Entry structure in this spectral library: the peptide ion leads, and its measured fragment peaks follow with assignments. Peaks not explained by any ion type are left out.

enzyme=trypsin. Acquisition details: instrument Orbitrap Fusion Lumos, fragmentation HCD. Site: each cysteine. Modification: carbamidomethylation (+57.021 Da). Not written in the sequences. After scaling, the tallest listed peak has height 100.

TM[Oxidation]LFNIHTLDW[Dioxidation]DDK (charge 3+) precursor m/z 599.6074
147.1118 14 y1
185.0908 35 b2-CH4SO
231.0786 10 b2-H2O
233.1305 12 internal M[Oxidation]L-CO
233.1634 19 internal LF-CO
244.1277 4 y2-H2O
249.0889 52 b2
251.1484 7 internal IH
261.1250 6 internal M[Oxidation]L
261.1581 16 internal LF
262.1172 21 internal FN
262.1382 65 y2
298.1746 8 b3-CH4SO
334.1013 5 internal DW[Dioxidation]
362.1727 13 b3
365.1920 5 internal NIH
375.2006 42 internal LFN
377.1640 9 y3
449.1266 5 internal DW[Dioxidation]D
488.2836 6 internal LFNI
522.2227 21 y8-H2O^2+
531.2274 25 y8^2+
578.2069 15 y4-NH3
578.2716 9 p-CH4SO^3+
578.7654 10 y9-H2O^2+
587.7682 5 y9^2+
595.2324 32 y4
635.7845 5 y10-H2O^2+
644.7894 23 y10^2+
672.3693 7 b6-CH4SO
709.3183 16 y11-H2O^2+
710.2578 32 y5
718.3242 51 y11^2+
736.3664 8 b6
765.8596 17 y12-H2O^2+
774.8652 48 y12^2+
816.3826 8 y13-CH4SO^2+
823.3408 46 y6
848.3816 9 y13^2+
906.3788 9 y7-H2O
924.3883 100 y7
1043.4354 25 y8-H2O
1061.4459 81 y8
1156.5087 6 y9-H2O
1174.5231 23 y9
1270.5728 6 y10-H2O
1271.5432 5 y10-NH3
1288.5812 20 y10
1402.6255 7 b11-H2O
Chance of being right: 90%